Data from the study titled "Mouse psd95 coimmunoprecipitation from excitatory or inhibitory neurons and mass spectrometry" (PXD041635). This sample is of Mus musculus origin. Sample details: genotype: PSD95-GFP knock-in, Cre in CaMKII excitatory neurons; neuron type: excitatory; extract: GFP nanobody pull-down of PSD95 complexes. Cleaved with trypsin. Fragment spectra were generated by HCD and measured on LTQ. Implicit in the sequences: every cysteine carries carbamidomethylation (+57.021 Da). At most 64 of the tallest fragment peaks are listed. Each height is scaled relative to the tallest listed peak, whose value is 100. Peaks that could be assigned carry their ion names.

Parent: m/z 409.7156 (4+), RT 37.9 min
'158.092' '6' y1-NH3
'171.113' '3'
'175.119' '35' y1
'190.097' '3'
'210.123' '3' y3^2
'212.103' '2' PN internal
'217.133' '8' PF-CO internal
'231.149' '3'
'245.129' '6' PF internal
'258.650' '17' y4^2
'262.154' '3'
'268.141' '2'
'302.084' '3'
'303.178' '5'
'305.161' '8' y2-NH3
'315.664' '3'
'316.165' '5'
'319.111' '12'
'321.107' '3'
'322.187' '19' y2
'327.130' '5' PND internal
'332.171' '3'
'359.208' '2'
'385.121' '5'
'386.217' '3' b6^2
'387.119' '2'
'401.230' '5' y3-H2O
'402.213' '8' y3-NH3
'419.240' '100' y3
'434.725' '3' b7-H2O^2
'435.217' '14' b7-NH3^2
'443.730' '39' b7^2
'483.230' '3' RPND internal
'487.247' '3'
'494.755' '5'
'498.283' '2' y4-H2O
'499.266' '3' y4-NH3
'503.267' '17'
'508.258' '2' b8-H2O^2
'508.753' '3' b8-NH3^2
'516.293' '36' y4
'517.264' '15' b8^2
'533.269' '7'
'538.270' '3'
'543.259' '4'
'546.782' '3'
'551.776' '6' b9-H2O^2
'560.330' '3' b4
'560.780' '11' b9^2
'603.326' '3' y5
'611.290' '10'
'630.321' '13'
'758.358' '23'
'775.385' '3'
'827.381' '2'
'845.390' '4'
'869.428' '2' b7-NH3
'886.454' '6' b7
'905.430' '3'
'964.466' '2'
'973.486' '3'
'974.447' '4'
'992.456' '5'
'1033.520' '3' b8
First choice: KFQRPNDFSPPFR
ID confidence: 0.99
Molecular formula: C76H110N22O19
Matched intensity: 69%
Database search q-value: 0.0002
Order taken from the database: K1-R4, P5-N6